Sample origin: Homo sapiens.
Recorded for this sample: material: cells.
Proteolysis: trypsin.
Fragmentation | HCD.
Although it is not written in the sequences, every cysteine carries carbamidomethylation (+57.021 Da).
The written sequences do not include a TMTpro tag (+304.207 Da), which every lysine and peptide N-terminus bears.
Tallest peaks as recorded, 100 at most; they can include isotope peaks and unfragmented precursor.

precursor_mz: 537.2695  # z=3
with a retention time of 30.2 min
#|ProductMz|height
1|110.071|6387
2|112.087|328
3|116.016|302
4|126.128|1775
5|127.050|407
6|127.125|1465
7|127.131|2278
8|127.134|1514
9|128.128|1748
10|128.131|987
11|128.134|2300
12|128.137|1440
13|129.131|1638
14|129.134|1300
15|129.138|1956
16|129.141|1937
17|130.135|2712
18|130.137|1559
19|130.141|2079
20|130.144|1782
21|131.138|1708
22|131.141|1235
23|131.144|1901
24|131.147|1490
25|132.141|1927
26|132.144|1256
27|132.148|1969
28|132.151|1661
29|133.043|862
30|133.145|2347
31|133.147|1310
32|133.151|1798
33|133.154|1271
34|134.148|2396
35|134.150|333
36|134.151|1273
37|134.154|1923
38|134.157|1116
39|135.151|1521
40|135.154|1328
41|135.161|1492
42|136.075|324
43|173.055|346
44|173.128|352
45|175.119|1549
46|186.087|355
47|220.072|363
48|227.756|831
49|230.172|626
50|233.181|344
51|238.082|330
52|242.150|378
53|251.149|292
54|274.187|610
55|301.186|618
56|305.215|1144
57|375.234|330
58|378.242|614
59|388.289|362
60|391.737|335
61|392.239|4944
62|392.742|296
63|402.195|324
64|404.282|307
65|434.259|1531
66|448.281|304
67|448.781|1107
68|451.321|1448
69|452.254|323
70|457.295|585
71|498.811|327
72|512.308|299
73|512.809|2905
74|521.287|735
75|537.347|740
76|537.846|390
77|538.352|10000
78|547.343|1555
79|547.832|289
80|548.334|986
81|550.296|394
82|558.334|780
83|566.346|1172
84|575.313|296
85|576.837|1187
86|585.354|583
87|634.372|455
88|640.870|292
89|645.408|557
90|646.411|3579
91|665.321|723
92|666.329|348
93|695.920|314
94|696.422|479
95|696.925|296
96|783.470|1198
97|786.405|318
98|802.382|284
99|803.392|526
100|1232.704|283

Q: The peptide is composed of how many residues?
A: 10 residues in total.

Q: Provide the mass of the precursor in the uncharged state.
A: Computed: 1608.787 Da. Method: (m/z − 1.00728) × 3.

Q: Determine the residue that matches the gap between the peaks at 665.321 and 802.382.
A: It works out to 137.061, which fits histidine (H) (residue mass 137.059).

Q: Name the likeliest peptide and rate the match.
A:
  M(+15.99)LNEHDFEVR: very strong, 98%

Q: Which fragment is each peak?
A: 110.07 = H immonium, 112.09 = R-NH3 immonium, 126.13 = reporter, 127.13 = reporter, 127.13 = reporter, 127.13 = reporter, 128.13 = reporter, 128.13 = reporter, 128.13 = reporter, 128.14 = reporter, 129.13 = reporter, 129.13 = reporter, 129.14 = reporter, 129.14 = reporter, 130.14 = reporter, 130.14 = reporter, 130.14 = reporter, 130.14 = reporter, 131.14 = reporter, 131.14 = reporter, 131.14 = reporter, 131.15 = reporter, 132.14 = reporter, 132.14 = reporter, 132.15 = reporter, 132.15 = reporter, 133.15 = reporter, 133.15 = reporter, 133.15 = reporter, 133.15 = reporter, 134.15 = reporter, 134.15 = reporter, 134.15 = reporter, 134.15 = reporter, 134.16 = reporter, 135.15 = reporter, 135.15 = reporter, 135.16 = reporter, 175.12 = y1+, 274.19 = y2+, 305.22 = tag ion, 452.25 = b1+, 550.30 = y4+, 665.32 = y5+, 666.33 = y5+ 13C, 802.38 = y6+

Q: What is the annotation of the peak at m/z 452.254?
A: The ion b1+ gives the peak at m/z 452.254; it corresponds to the first residue (M), charge 1+.

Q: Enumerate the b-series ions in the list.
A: b1.

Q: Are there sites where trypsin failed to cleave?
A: No.

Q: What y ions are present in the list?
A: y1, y2, y4, y5 and y6.